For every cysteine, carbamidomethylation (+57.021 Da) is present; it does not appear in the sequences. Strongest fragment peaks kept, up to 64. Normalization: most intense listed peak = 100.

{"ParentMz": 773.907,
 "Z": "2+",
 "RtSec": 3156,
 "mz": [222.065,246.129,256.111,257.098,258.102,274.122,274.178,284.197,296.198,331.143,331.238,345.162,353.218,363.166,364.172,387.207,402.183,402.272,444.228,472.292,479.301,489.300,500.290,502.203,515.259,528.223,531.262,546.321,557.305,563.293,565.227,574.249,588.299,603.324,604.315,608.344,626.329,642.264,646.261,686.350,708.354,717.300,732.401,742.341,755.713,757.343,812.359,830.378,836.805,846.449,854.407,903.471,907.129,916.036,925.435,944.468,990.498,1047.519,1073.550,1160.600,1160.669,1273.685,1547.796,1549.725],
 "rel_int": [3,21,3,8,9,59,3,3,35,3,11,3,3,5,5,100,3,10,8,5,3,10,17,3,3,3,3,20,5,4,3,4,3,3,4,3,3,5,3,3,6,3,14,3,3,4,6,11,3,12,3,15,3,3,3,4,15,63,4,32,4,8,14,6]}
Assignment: ICIIGSGNWGSAIAK
Match confidence: high, 99%
Mods: only the fixed ones; Molecular formula: C68H111N19O20S; Theoretical neutral mass: 1545.7973 Da; Share of listed intensity explained: 69%; Backbone bonds with an ion: 11 of 14; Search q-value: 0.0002; Observed mass: 1545.799 Da; Order not shown by the fragments: I1-C2, I13-K15
Assigned peaks: 387.207 b3; 1047.519 y11; 274.122 b2; 1160.600 y12; 246.129 a2; 546.321 y6; 500.290 b4; 903.471 y9; 990.498 y10; 732.401 y7; 846.449 y8; 331.238 y3; 489.300 y5; 402.272 y4; 1273.685 y13; 444.228 CIIG internal; 708.354 y14-18(2+); 472.292 a4; 557.305 b5; 256.111 b2-18; 626.329 b6-18; 515.259 y11-18(2+); 284.197 IIG internal

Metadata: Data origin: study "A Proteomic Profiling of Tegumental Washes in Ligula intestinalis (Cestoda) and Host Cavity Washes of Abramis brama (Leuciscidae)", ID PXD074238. Washes in PBS with protease inhibitors; SDS lysis, TCEP reduction, chloroacetamide alkylation, S-Trap trypsin digestion; nano-LC on Aurora C18 column, 70-min gradient; timsTOF Pro positive-mode DDA-PASEF. Sample details: extract: PBS wash with protease inhibitors. Protein digestion was performed with trypsin. Acquired on timsTOF Pro.